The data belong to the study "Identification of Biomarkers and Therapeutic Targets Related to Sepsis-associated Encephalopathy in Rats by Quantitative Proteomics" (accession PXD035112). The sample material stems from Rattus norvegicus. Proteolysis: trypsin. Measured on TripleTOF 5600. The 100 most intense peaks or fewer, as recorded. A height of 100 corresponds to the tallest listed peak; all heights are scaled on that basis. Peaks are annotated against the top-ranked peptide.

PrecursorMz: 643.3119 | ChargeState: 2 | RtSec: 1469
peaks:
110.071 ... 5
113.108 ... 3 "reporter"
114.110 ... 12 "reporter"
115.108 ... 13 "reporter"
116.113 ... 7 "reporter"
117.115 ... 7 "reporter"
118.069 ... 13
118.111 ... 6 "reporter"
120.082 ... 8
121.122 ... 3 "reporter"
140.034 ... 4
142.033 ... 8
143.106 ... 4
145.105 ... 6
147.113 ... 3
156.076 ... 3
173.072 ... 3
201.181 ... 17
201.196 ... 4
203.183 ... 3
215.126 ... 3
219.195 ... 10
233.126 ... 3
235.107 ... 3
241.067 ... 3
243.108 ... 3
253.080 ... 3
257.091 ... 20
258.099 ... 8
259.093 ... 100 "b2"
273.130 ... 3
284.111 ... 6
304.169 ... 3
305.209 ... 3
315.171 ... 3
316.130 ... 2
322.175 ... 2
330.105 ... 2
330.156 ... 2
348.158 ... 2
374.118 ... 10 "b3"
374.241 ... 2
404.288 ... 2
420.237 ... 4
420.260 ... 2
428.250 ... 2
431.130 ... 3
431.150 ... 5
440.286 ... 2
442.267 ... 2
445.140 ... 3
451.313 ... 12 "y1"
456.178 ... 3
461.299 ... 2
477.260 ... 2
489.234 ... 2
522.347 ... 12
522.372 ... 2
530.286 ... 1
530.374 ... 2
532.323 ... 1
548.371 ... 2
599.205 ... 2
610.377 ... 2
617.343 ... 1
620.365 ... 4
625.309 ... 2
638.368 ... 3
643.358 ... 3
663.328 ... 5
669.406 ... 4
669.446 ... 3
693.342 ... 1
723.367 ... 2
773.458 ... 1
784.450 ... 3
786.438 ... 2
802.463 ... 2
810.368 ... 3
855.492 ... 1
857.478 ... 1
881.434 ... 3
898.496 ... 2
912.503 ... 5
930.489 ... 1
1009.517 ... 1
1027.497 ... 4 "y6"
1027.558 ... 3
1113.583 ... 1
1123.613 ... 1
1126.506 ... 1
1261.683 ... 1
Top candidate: (+42.01)-SEDSNMEK(+304.21) (0.80)